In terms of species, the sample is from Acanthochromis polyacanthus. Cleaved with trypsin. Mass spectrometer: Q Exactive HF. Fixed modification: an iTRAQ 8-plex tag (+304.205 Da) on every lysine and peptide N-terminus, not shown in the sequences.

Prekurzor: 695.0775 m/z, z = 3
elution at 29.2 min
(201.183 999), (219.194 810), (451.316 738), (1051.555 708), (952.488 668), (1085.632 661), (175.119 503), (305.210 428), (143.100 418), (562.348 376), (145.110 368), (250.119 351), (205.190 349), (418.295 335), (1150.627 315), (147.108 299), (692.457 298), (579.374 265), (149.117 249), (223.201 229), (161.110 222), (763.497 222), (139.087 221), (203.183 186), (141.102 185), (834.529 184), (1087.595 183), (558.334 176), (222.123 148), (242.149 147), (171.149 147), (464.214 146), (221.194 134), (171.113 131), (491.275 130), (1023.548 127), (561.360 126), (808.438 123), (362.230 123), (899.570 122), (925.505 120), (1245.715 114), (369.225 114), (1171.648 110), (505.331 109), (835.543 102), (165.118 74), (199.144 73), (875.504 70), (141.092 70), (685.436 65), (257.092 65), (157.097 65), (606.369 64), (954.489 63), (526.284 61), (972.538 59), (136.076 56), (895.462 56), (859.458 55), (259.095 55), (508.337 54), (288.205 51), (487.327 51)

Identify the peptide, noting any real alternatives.
SLTSDSGVVVAALQK 99%

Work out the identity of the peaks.
242.15 (int VAA); 305.21 (tag ion); 451.32 (y1); 505.33 (b2); 562.35 (y2-NH3); 579.37 (y2); 606.37 (b3); 692.46 (y3); 763.50 (y4); 808.44 (b5); 834.53 (y5); 895.46 (b6); 952.49 (b7); 1051.56 (b8); 1150.63 (b9)

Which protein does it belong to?
Small RNA binding exonuclease protection factor La (A0A3Q1ED48), residues 57 to 71.

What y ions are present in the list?
y1, y2, y3, y4 and y5.